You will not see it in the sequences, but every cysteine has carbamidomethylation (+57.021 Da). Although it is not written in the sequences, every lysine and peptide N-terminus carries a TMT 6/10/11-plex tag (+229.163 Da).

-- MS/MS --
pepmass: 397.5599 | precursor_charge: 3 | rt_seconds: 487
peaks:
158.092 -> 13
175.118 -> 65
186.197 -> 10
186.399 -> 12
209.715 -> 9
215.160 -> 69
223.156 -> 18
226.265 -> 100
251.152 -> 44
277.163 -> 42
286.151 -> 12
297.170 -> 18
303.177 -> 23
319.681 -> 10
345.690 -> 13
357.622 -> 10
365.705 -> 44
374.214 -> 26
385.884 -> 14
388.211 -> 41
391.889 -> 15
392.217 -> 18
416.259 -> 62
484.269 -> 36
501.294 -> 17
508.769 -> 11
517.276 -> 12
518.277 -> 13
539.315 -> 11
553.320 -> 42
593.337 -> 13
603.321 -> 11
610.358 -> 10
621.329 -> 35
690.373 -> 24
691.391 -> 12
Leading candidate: RDHHIQR
Posterior probability: 0.99
Modifications: only the fixed ones
Elemental formula: C47[13C]4H84N19[15N]O13
Calculated monoisotopic mass: 1189.6631 Da
Precursor mass error: -4.4 ppm
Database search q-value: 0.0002
Protein: Protein PRRC2B (PRRC2B, Q5JSZ5)
Species: Homo sapiens
Peak identities: 158.092: y1-NH3, 175.118: y1, 251.152: b2^2, 277.163: y4^2, 286.151: y2-NH3, 303.177: y2, 319.681: b3^2, 345.690: y5^2, 388.211: b4^2, 391.889: prec-NH3^3, 416.259: y3, 484.269: b2-NH3, 501.294: b2, 553.320: y4, 610.358: a3, 621.329: b3-NH3, 690.373: y5

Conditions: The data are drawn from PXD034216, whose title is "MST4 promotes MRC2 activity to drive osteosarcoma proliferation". Taxon: Homo sapiens. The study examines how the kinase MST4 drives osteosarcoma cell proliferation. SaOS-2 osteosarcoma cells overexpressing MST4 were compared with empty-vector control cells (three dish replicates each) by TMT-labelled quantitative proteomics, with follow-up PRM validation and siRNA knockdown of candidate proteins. Sample conditions: strain: SaOS-2; material: osteosarcoma cells; tmt mix: MST4 overexpression and empty vector control, three replicates each. Proteolysis was carried out with trypsin. Instrument: Orbitrap Fusion, HCD.